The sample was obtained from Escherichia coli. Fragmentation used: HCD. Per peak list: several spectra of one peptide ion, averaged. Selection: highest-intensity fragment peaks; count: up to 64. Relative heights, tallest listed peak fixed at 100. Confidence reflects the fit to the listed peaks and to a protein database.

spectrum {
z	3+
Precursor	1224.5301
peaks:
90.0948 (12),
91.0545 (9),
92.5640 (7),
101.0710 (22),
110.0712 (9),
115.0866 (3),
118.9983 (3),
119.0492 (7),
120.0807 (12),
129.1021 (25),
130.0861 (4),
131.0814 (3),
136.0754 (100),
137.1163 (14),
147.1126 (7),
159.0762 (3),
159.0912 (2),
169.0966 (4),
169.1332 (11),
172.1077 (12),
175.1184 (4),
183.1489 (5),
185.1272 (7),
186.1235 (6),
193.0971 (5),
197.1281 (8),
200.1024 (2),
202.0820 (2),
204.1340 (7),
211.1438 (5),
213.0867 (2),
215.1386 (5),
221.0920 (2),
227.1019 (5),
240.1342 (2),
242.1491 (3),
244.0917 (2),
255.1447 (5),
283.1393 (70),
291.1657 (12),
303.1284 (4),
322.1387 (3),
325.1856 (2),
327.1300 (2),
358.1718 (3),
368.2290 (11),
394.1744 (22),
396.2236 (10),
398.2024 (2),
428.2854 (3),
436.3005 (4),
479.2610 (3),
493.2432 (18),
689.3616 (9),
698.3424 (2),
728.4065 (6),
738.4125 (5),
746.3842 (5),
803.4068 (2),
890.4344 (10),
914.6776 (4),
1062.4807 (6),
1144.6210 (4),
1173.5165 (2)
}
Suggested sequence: SAYPGQITSN[Deamidated]MFCAGYLEGGKDSCQGDSGGPVVCSGK
Confidence in the match: 0.90
Other candidates: nothing close
Modifications: deamidation on N10
Formula: C153H235N41O56S4
Calculated mass: 3670.5684 Da
Residues the ladder does not order: S1-A2, P4-Q25, G26-D27, P31-V32
Annotated peaks:
- imm Y, 136.0754
- int PGQ, 283.1393
- y1-H2O, 129.1021
- y4, 394.1744
- imm Q, 101.0710
- y5, 493.2432
- y3, 291.1657
- imm F, 120.0807
- int PGQI, 396.2236
- y10, 890.4344
- y7, 689.3616
- y1, 147.1126
- y2, 204.1340
- y12, 1062.4807
- y2-H2O, 186.1235
- y8, 746.3842
- y1-NH3, 130.0861
- int GGKD, 358.1718
- a2, 131.0814
- b2, 159.0762
- b3, 322.1387
- int SGG, 202.0820
- y9, 803.4068
- y13-NH3, 1173.5165
- int EGG, 244.0917